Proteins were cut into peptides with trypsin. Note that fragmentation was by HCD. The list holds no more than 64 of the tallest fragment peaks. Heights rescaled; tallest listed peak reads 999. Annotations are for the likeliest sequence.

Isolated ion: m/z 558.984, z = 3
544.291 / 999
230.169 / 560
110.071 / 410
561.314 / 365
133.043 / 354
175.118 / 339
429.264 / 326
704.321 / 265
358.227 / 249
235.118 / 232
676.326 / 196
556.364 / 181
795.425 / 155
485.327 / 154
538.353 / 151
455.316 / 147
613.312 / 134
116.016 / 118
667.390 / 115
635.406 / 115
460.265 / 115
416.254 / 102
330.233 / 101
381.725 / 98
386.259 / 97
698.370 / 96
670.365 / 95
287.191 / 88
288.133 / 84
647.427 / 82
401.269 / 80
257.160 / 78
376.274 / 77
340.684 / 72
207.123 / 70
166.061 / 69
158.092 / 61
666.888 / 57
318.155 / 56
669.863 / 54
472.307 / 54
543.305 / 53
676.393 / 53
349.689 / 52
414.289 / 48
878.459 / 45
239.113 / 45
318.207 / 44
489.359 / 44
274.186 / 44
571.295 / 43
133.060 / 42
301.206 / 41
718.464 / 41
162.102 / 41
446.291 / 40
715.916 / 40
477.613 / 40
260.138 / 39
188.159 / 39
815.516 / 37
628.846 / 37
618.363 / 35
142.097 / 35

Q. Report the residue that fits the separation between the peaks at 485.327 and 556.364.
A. Between the peaks lies a gap of 71.037, matching alanine (A), for which the residue mass is 71.037.

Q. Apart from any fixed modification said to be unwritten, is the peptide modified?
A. The answer is yes: a TMT 6/10/11-plex tag on the N-terminus, phosphorylation on S6 and a TMT 6/10/11-plex tag on K12.

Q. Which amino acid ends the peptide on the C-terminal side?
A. It is lysine (K).

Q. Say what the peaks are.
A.
y(1) +K(+229.16)	376.274
y(2) +L	489.359
y(4) +GT	647.427
y(5) +A	718.464
y(6) +P	815.516
b(1) +(+229.16)-A	301.206
b(2) +L	414.289
b(3) +A	485.327
b(4) +A	556.364
y(3)-NH3++	287.191
b(4)-H2O	538.353
b(6)-H3PO4++	381.725
immonium H	110.071
cleaved tag	230.169

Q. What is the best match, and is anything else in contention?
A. {"(+229.16)-ALAAHS(+79.97)PAGTLK(+229.16)": "firm, 99%"}

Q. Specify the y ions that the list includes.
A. y1, y2, y4, y5 and y6.

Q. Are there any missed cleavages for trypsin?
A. No.